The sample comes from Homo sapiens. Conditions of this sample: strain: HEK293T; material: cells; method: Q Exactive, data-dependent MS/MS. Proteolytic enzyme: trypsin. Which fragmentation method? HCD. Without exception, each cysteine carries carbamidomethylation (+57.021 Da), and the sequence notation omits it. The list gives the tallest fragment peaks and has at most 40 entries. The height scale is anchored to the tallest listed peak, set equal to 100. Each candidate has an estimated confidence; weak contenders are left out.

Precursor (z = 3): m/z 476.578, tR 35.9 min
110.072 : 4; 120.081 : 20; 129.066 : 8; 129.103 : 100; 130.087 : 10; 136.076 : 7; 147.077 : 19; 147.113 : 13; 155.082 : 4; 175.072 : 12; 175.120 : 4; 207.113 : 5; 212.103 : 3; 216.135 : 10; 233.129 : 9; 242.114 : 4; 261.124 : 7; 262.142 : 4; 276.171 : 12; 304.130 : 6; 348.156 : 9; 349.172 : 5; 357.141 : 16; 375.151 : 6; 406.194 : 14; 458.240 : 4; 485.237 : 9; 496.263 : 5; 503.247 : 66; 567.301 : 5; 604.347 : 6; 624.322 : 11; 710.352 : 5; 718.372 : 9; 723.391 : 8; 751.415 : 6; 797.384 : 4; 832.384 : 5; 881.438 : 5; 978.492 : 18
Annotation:
  147.113 y1 +K
  262.142 y2 +D
  349.172 y3 +S
  406.194 y4 +G
  503.247 y5 +P
  718.372 y7 +SK
  881.438 y8 +Y
  978.492 y9 +P
  175.072 b2 +SS
  710.352 b6
  797.384 b7 +S
  129.103 y1-H2O
  130.087 y1-NH3
  485.237 y5-H2O
  304.130 b3-H2O
  147.077 a2
  155.082 int. PG
  216.135 int. SK
  233.129 int. PY-CO
  242.114 int. PGS
  261.124 int. PY
  276.171 int. FK
  348.156 int. PYS
  357.141 int. PGSD
  120.081 immonium F
  136.076 immonium Y
Peptide call: SSFKPYSKPGSDK 0.99
Modifications: none
Formula: C64H98N16O21
Monoisotopic mass: 1426.7092 Da
Explained intensity: 83%